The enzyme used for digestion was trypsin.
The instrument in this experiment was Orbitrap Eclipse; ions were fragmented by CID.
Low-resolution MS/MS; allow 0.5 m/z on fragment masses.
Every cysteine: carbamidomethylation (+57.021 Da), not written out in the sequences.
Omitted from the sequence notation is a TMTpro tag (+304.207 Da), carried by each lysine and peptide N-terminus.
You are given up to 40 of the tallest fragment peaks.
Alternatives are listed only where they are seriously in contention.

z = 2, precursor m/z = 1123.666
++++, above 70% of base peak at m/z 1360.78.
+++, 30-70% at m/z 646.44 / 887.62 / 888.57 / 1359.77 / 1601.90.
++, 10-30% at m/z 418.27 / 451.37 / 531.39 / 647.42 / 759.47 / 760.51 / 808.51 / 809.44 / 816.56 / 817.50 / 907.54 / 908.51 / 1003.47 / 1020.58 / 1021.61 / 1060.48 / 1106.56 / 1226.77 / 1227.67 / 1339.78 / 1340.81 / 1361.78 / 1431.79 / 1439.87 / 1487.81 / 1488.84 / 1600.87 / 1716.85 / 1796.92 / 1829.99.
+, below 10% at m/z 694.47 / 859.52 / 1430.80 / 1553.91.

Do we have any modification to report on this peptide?
None to report.

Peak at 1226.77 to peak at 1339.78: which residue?
The gap amounts to 113.01; the matching residue is leucine or isoleucine (L/I) at residue mass 113.08.

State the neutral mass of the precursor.
Result 2245.317 Da; calc: (m/z − 1.00728) × 2.

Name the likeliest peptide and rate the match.
LLDLGAPEIIVNNEK
Confidence: near certain, 99%

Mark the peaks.
451.37 y1 +K
694.47 y3 +NE
808.51 y4 +N
907.54 y5 +V
1020.58 y6 +I
1359.77 y9 +PEI
1430.80 y10 +A
1487.81 y11 +G
1600.87 y12 +L
418.27 b1 +L
531.39 b2 +L
646.44 b3 +D
759.47 b4 +L
816.56 b5 +G
887.62 b6 +A
1226.77 b9 +PEI
1339.78 b10 +I
859.52 a6
647.42 b3 13C
760.51 b4 13C
809.44 y4 13C
817.50 b5 13C
1021.61 y6 13C

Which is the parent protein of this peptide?
DNA-directed RNA polymerase subunit beta' (rpoC, A0ABY3WDV2), residues 357 to 371.

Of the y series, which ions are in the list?
y1, y3, y4, y5, y6, y9, y10, y11 and y12.

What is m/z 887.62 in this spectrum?
The m/z 887.62 peak is b6, meaning the first 6 residues (LLDLGA), charge 1+.

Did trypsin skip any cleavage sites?
Count: 0.